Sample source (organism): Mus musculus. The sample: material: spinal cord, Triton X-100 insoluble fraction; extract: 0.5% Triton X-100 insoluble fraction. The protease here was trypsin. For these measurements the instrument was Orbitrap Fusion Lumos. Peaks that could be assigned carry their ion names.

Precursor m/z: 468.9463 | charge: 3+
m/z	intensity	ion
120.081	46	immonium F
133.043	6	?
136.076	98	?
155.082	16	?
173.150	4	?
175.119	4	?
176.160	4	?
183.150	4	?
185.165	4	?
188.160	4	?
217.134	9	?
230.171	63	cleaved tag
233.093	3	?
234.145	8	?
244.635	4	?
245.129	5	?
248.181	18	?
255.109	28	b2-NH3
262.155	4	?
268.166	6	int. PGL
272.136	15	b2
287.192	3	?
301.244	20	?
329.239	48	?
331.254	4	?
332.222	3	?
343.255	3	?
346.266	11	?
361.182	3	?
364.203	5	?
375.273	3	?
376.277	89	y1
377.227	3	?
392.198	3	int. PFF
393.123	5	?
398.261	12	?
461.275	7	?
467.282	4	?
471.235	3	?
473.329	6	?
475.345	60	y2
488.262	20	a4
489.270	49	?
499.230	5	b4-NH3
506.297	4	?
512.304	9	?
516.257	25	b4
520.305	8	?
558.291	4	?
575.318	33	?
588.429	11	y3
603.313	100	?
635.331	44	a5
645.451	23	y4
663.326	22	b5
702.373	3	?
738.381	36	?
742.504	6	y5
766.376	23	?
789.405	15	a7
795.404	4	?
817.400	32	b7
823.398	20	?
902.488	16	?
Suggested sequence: DRPFFPGLVK(+229.16)
Conf.: 0.99
Mods: a TMT 6/10/11-plex tag on K10
Elemental formula: C65[13C]4H106N15[15N]O15
Precursor error: +3.0 ppm
Bonds covered: 7 of 9
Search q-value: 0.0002
Stretches of unproven order: D1-R2, P3-F4